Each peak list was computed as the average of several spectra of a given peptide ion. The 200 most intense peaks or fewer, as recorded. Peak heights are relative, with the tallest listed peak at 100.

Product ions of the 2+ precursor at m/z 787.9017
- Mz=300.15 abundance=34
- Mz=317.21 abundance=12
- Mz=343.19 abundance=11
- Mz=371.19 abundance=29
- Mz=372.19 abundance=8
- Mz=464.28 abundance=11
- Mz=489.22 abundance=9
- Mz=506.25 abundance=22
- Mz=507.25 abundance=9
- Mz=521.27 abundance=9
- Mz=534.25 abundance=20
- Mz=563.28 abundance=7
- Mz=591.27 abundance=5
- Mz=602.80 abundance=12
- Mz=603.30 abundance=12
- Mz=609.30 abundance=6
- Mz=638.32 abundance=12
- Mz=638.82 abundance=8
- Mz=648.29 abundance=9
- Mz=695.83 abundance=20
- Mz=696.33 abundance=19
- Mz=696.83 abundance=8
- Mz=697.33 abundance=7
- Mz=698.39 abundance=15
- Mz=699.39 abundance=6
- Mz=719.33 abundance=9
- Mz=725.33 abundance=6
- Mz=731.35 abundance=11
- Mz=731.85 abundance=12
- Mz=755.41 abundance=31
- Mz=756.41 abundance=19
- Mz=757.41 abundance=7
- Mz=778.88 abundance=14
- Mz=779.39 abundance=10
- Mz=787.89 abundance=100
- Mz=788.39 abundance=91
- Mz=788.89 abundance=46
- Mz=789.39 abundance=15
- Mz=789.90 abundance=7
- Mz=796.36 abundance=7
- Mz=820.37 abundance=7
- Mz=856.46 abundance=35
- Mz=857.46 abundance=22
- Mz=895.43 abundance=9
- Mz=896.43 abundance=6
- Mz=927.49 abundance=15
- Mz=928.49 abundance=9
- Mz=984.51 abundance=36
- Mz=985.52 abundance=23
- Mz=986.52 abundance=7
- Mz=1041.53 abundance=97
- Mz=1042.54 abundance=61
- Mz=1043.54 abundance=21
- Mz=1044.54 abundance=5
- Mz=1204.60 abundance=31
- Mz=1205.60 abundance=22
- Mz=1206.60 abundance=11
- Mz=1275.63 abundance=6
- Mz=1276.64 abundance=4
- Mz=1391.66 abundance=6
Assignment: LADAYGGATGPHFAVK (confidence 0.99)
Modifications: none; Chemical formula: C72H107N19O21; Theoretical neutral mass: 1573.7889 Da; Residues the ladder does not order: P11-H12, A14-K16
Identified fragments: 317.21: y3; 464.28: y4; 698.39: y6; 755.41: y7; 856.46: y8; 927.49: y9; 984.51: y10; 1041.53: y11; 521.27: y11^2; 1204.60: y12; 602.80: y12^2; 1275.63: y13; 638.32: y13^2; 695.83: y14^2; 731.35: y15^2; 300.15: b3; 371.19: b4; 534.25: b5; 591.27: b6; 648.29: b7; 719.33: b8; 820.37: b9; 343.19: a4; 506.25: a5; 563.28: a6; 778.88: p-H2O^2; 787.89: p^2; 372.19: b4 iso1; 507.25: a5 iso1; 603.30: y12^2 iso1; 638.82: y13^2 iso1; 696.33: y14^2 iso1; 696.83: y14^2 iso2; 697.33: y14^2 iso3; 699.39: y6 iso1; 731.85: y15^2 iso1; 756.41: y7 iso1; 757.41: y7 iso2; 779.39: p-H2O^2 iso1; 788.39: p^2 iso1; 788.89: p^2 iso2; 789.39: p^2 iso3; 857.46: y8 iso1; 928.49: y9 iso1; 985.52: y10 iso1; 986.52: y10 iso2; 1042.54: y11 iso1; 1043.54: y11 iso2; 1044.54: y11 iso3; 1205.60: y12 iso1; 1206.60: y12 iso2; 1276.64: y13 iso1

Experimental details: Sample species: Zea mays. The fragmentation method was CID.